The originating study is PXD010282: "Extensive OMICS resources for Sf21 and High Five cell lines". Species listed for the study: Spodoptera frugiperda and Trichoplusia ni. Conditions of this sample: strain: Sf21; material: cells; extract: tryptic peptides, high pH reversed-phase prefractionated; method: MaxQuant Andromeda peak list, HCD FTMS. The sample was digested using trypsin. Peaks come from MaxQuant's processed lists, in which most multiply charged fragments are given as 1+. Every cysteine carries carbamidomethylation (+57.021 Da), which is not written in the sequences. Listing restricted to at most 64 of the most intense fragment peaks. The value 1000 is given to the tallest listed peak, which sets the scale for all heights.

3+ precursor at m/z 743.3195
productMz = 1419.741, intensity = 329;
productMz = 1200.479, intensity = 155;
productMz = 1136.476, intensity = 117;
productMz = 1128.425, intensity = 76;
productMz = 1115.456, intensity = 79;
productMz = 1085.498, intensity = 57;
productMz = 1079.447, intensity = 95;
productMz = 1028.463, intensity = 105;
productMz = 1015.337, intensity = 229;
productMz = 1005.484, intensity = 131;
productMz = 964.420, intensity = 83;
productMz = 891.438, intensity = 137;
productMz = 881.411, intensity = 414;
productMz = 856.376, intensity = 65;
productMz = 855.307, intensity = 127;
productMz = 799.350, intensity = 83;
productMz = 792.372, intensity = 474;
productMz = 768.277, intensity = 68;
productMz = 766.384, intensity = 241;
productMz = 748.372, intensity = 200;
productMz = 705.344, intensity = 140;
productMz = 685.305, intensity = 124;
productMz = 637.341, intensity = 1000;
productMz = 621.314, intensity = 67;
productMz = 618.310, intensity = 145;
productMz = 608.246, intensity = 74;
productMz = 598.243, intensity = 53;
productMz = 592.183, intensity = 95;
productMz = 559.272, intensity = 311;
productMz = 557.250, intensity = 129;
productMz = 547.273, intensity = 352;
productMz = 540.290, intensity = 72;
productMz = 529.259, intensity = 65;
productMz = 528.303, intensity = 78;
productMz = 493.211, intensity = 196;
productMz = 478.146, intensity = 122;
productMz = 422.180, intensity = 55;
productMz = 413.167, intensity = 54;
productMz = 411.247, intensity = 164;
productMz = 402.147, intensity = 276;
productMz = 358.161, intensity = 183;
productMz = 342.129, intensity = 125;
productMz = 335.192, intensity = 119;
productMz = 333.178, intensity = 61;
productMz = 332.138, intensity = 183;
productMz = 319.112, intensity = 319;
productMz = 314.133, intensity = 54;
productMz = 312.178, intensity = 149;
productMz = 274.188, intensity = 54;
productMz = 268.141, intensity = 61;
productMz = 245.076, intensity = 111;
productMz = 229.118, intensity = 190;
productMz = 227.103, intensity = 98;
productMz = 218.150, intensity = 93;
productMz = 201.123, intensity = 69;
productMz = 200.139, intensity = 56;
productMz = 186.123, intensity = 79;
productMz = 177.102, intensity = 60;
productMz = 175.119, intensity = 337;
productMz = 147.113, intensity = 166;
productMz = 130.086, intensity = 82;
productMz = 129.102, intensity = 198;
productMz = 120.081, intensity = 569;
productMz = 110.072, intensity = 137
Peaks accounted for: 110.072 = imm. H; 120.081 = imm. F; 175.119 = y1; 201.123 = int EV-CO; 227.103 = int EP; 229.118 = int EV; 245.076 = int DE; 268.141 = b2-CH4SO; 312.178 = y2; 332.138 = b2; 342.129 = int DEP; 411.247 = y3; 540.290 = y4; 557.250 = b4; 621.314 = b5-CH4SO; 637.341 = y5; 685.305 = b5; 748.372 = y6-H2O; 766.384 = y6; 792.372 = b7-CH4SO; 799.350 = b6; 856.376 = b7; 881.411 = y7; 964.420 = b9-CH4SO; 1079.447 = b10-CH4SO; 1085.498 = y9; 1136.476 = b11-CH4SO; 1200.479 = b11
First choice: [Formyl]-M[Oxidation]RPQQNGGDDGFDEPEVHR
Confidence in the match: 90%
Other contenders: none
Modified residues: formylation on the N-terminus and oxidation on M1 | Molecular formula: C90H134N30O35S | Explained intensity: 54% | Cleavages seen: 14 of 18 | Neutral mass: 2226.937 Da | Order not fixed by the main ion series: M1-R2, P3-Q4, G8-D10